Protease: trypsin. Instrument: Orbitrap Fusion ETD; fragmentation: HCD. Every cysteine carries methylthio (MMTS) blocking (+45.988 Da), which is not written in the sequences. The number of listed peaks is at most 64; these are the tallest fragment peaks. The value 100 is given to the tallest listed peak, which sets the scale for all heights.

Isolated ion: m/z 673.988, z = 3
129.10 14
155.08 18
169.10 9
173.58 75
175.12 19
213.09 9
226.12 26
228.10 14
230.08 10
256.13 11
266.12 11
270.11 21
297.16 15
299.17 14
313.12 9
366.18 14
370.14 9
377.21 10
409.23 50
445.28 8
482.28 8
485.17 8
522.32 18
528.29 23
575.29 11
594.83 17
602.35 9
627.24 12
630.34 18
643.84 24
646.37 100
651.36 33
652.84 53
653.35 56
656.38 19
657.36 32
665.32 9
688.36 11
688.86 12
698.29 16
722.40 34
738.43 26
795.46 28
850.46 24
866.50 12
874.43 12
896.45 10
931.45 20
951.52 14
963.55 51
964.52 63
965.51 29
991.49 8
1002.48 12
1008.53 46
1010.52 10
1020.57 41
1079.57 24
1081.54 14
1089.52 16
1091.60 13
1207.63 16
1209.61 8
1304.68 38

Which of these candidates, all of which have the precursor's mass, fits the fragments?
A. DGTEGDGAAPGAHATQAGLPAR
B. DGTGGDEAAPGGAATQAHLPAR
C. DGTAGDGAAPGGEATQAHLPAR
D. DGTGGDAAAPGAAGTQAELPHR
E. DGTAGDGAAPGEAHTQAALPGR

Answer: D
b and y ion matches: 1 for A, 2 for B, 6 for C, 13 for D and 5 for E.

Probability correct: 0.99
Fragment matches: 175.12 -> y1+, 226.12 -> internal APG, 230.08 -> internal GGD, 297.16 -> internal AAPG, 313.12 -> b4-H2O+, 370.14 -> b5-H2O+, 409.23 -> y3+, 485.17 -> b6-H2O+, 522.32 -> y4+, 627.24 -> b8-H2O+, 643.84 -> y13-H2O++, 651.36 -> y5+, 652.84 -> y13++, 653.35 -> y13++ isotope, 688.36 -> y14++, 688.86 -> y14++ isotope, 698.29 -> b9-H2O+, 722.40 -> y6+, 850.46 -> y7+, 951.52 -> y8+, 1008.53 -> y9+, 1079.57 -> y10+, 1207.63 -> y12+, 1304.68 -> y13+